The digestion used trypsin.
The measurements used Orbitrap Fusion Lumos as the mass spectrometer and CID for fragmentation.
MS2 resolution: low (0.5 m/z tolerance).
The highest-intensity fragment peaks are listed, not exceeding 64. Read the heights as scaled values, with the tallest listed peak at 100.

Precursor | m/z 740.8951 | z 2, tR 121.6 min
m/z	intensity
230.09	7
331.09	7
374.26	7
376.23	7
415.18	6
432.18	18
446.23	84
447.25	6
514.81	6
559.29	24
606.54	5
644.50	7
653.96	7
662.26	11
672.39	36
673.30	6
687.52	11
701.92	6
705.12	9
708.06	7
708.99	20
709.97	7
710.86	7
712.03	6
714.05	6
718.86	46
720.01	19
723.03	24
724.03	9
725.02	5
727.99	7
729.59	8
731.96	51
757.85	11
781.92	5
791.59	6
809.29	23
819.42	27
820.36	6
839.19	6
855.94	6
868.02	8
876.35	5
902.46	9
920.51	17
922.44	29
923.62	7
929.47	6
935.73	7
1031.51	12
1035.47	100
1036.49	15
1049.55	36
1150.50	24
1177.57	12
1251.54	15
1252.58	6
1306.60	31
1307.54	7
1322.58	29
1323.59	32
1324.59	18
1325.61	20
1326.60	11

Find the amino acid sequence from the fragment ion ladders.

Neutral mass 1479.776 Da (precursor m/z 740.8951, 2+).

y ions, from the C-terminus, starting at water plus a proton (19.018):
y? 432.18: +413.16 = residues not identified by this step
y? 662.26: +230.08 = a gap, perhaps D + D, or E + T, or M + V
y? 809.29: +147.03 = F
y? 922.44: +113.15 = L/I
y? 1035.47: +113.03 = L/I
y? 1150.50: +115.03 = D
Spacing between the final y ion and MH+: 330.28 = T with the terminal +229.16

b series from the N-terminal end, starting value H+ (1.007):
b1 331.09: +330.08 = T with the terminal +229.16
b2 446.23: +115.14 = D
b3 559.29: +113.06 = L/I
b4 672.39: +113.10 = L/I
b5 819.42: +147.03 = F
b6 920.51: +101.09 = T
b7 1049.55: +129.04 = E
b8 1177.57: +128.02 = Q
b9 1306.60: +129.03 = E
Subtracting water and the last b ion from MH+: 156.17 = R

Match: (+229.16)-TDILFTEQER, calculated mass 1479.777 Da. Telling L from I takes more than these masses.

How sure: 99%
Ion assignments:
- 432.18: y3
- 662.26: y5
- 809.29: y6
- 922.44: y7
- 1035.47: y8
- 1150.50: y9
- 331.09: b1
- 446.23: b2
- 559.29: b3
- 672.39: b4
- 819.42: b5
- 920.51: b6
- 1049.55: b7
- 1177.57: b8
- 1306.60: b9
- 415.18: y3-NH3
- 902.46: b6-H2O
- 1031.51: b7-H2O
- 644.50: a4
- 731.96: precursor-H2O++
- 447.25: b2 isotope
- 673.30: b4 isotope
- 820.36: b5 isotope
- 923.62: y7 isotope
- 1036.49: y8 isotope
- 1307.54: b9 isotope